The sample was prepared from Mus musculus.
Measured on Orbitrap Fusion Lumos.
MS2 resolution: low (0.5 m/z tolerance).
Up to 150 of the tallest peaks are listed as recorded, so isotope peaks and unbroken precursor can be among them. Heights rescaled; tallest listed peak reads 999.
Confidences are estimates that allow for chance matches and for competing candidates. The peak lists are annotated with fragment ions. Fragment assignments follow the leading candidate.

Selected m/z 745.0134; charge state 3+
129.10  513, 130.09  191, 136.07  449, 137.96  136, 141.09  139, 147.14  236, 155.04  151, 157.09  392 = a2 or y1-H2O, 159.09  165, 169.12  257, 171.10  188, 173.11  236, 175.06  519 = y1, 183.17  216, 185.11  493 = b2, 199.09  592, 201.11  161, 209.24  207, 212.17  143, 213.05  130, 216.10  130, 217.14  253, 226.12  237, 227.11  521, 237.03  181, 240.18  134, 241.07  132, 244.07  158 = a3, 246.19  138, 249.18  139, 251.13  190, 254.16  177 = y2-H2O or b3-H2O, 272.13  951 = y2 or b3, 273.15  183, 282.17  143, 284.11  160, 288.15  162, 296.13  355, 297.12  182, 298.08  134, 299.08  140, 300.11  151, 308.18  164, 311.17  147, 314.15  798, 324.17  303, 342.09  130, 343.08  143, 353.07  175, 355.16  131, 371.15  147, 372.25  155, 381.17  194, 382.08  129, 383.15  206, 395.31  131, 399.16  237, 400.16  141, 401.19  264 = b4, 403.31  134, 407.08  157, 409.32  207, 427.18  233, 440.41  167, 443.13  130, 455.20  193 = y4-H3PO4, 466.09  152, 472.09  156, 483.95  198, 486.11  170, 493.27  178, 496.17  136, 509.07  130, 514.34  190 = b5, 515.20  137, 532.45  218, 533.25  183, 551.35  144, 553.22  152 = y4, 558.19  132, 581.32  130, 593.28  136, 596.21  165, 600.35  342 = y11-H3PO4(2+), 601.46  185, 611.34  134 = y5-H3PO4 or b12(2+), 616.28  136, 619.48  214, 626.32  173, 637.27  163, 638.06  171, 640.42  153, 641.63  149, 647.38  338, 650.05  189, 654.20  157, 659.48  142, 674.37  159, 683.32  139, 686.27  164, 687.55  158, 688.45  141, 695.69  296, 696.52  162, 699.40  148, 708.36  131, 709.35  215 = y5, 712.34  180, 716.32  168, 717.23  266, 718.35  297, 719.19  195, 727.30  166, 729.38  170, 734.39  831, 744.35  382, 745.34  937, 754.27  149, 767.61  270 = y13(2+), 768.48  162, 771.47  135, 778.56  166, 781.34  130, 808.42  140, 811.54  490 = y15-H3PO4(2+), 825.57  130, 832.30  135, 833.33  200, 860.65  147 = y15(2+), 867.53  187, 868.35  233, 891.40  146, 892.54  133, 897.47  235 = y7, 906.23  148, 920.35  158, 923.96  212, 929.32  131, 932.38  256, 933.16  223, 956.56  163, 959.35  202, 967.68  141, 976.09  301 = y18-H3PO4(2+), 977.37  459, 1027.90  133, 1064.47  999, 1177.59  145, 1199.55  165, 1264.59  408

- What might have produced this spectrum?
  SPSEISVHVGIDDTSRNS[+79.9663]PR (confidence 0.95)

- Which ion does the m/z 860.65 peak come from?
  The peak at m/z 860.65 is assigned to y15(2+), which represents the last 15 residues (SVHVGIDDTSRNSPR), charge 2+.